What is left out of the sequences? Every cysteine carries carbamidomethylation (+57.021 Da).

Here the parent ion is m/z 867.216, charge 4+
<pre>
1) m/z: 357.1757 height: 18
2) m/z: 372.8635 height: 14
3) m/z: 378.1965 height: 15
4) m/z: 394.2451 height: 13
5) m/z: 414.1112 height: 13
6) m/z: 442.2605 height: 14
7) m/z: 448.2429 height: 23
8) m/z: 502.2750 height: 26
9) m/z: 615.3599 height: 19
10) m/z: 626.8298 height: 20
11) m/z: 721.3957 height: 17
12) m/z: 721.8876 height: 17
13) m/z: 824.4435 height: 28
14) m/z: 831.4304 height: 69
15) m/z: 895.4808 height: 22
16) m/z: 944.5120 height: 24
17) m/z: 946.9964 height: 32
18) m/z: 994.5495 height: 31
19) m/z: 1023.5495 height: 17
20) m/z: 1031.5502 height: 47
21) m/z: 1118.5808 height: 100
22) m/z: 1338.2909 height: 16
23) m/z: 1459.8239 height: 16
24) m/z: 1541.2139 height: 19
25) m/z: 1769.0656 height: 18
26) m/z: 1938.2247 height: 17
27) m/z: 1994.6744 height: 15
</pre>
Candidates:
1. KHGSVIMAAVGEAIGKIDDLTGALSSLSELHAFK | 0.90
Mods: none
Molecular formula: C153H253N41O48S
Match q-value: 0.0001
Species: Sparus aurata
Neutral mass: 3464.835 Da
Peak annotations:
<pre>
1) m/z: 357.1757 height: 18 id: int(AVGE)
2) m/z: 372.8635 height: 14 id: ?
3) m/z: 378.1965 height: 15 id: ?
4) m/z: 394.2451 height: 13 id: ?
5) m/z: 414.1112 height: 13 id: ?
6) m/z: 442.2605 height: 14 id: ?
7) m/z: 448.2429 height: 23 id: b(9)²⁺
8) m/z: 502.2750 height: 26 id: y(4)
9) m/z: 615.3599 height: 19 id: y(5)
10) m/z: 626.8298 height: 20 id: ?
11) m/z: 721.3957 height: 17 id: ?
12) m/z: 721.8876 height: 17 id: y(14)-H2O²⁺
13) m/z: 824.4435 height: 28 id: b(8)
14) m/z: 831.4304 height: 69 id: y(7)
15) m/z: 895.4808 height: 22 id: b(9)
16) m/z: 944.5120 height: 24 id: y(8)
17) m/z: 946.9964 height: 32 id: b(19)²⁺
18) m/z: 994.5495 height: 31 id: b(10)
19) m/z: 1023.5495 height: 17 id: ?
20) m/z: 1031.5502 height: 47 id: y(9)
21) m/z: 1118.5808 height: 100 id: y(10)
22) m/z: 1338.2909 height: 16 id: ?
23) m/z: 1459.8239 height: 16 id: ?
24) m/z: 1541.2139 height: 19 id: ?
25) m/z: 1769.0656 height: 18 id: ?
26) m/z: 1938.2247 height: 17 id: ?
27) m/z: 1994.6744 height: 15 id: ?
</pre>

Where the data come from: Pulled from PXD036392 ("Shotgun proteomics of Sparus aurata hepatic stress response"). Source species: Sparus aurata. Experimental condition: material: liver; trial: overcrowding; time: 54 days. Protease for the digest: trypsin. Spectrometer: Q Exactive.